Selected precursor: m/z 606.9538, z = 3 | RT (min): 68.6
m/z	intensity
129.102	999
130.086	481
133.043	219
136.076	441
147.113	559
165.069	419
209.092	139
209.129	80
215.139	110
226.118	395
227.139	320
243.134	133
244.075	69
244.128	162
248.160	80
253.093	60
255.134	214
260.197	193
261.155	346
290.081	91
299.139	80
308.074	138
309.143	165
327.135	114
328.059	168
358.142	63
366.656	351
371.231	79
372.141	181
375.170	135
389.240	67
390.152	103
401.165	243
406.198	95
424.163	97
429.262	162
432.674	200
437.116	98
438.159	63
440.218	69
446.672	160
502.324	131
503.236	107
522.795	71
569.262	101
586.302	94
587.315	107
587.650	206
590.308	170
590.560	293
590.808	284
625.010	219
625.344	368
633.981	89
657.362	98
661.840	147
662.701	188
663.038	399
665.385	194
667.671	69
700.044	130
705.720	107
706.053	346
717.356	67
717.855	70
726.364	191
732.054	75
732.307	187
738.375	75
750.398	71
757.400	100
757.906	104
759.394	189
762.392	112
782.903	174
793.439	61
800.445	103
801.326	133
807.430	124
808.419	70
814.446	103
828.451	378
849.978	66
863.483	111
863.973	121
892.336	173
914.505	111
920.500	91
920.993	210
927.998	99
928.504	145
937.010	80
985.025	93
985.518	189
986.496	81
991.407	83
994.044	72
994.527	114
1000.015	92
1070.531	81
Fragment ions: 129.102 y1-H2O; 130.086 y1-NH3; 133.043 immonium C(cam); 136.076 immonium Y; 147.113 y1; 253.093 b2; 260.197 y2; 309.143 b5²⁺; 358.142 b6-NH3²⁺; 366.656 b6²⁺; 371.231 y3-H2O; 372.141 b3-H2O; 389.240 y3; 390.152 b3; 406.198 int(YLE); 438.159 b7-NH3²⁺; 440.218 int(YYL); 446.672 b7²⁺; 502.324 y4; 503.236 b4; 569.262 int(YYLE); 665.385 y5; 732.307 b6; 828.451 y6; 892.336 b7; 991.407 b8; 1070.531 y8-NH3
Peptide: HDHLNDC(cam)VYYLEIK
Assignment confidence: 99%
Competing matches: none
Mods: carbamidomethylation on C7 | Formula: C81H119N21O25S | Monoisotopic mass: 1817.8407 Da | Precursor mass error: -0.6 ppm | Bonds covered: 12 of 13 | Order not shown by the fragments: H1-D2

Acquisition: Proteolysis was carried out with trypsin. Spectra were acquired by HCD fragmentation; the instrument was Orbitrap Exploris 480.